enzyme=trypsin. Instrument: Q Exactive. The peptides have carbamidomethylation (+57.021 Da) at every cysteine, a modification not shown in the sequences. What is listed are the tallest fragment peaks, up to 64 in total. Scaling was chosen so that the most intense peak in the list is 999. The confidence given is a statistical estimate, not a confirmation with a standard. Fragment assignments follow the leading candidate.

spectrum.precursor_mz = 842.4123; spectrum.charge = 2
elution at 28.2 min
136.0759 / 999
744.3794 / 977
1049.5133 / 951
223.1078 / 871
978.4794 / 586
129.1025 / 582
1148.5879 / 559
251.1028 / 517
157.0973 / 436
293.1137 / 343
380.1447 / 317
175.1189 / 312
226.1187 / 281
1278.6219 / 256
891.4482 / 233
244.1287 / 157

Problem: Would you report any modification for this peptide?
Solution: Nope.

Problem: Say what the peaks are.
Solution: 175.1189 y1 | 744.3794 y7 | 891.4482 y8 | 978.4794 y9 | 1049.5133 y10 | 1148.5879 y11 | 157.0973 b2 | 244.1287 b3 | 226.1187 b3-18 | 129.1025 a2 | 223.1078 SY-28 internal | 251.1028 SY internal | 293.1137 YE internal | 380.1447 SYE internal | 136.0759 immonium Y

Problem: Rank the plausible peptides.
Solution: GVSYEVASFPWAASGR [high]

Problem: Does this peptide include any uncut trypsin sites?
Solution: Missed cleavages: none.